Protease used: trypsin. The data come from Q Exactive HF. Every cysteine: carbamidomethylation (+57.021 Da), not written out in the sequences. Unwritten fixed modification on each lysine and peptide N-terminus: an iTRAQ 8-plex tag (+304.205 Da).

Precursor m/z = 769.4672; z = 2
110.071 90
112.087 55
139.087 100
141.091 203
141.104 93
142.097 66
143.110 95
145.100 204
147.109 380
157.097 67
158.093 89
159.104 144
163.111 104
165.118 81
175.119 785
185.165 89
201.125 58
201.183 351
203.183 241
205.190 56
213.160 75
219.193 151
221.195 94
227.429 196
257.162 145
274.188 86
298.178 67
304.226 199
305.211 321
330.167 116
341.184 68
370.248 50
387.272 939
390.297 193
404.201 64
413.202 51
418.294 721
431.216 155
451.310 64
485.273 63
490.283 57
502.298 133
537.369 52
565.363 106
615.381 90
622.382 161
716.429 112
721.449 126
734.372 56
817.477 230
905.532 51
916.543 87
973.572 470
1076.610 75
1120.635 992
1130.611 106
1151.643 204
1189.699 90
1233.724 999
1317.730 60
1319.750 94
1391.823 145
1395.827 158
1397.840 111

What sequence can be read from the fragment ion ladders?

The precursor has m/z 769.4672 and charge 2+, which gives a neutral mass of 1536.920 Da.

y fragments, read from the C-terminus, starting with one water and one proton (19.018):
y1 175.119: +156.101 = R
y2 274.188: +99.069 = V
y3 387.272: +113.084 = L/I
y4 502.298: +115.026 = D
y5 615.381: +113.083 = L/I
y6 716.429: +101.048 = T
y7 817.477: +101.048 = T
y8 916.543: +99.066 = V
y9 973.572: +57.029 = G
y10 1120.635: +147.063 = F
Step from the final y ion to the whole peptide (MH+): 417.29 = L/I with the terminal +304.21

b series, N-terminal end first, starting from the mass of a proton (1.007):
b1 418.294: +417.287 = L/I with the terminal +304.21
b2 565.363: +147.069 = F
b3 622.382: +57.019 = G
b4 721.449: +99.067 = V
b(n) 1151.643: +430.194 = an unread stretch
Between the last b ion and the whole peptide (MH+ - H2O): 368.27 = an unread stretch

Matched peptide: IFGVTTLDIVR. Calculated mass: 1536.918 Da. The ladders do not distinguish L from I.

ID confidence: confident
Fragment matches:
* 112.087 = imm(R-NH3)
* 157.097 = int(GV)
* 158.093 = y1-NH3
* 175.119 = y1
* 185.165 = int(IV-CO)
* 201.125 = int(VT)
* 213.160 = int(IV)
* 257.162 = y2-NH3
* 274.188 = y2
* 305.211 = cleaved tag
* 330.167 = int(TLD)
* 370.248 = y3-NH3
* 387.272 = y3
* 390.297 = a1
* 418.294 = b1
* 431.216 = int(TTLD)
* 485.273 = y4-NH3
* 502.298 = y4
* 537.369 = a2
* 565.363 = b2
* 615.381 = y5
* 622.382 = b3
* 716.429 = y6
* 721.449 = b4
* 817.477 = y7
* 905.532 = b6-H2O
* 916.543 = y8
* 973.572 = y9
* 1120.635 = y10
* 1151.643 = b8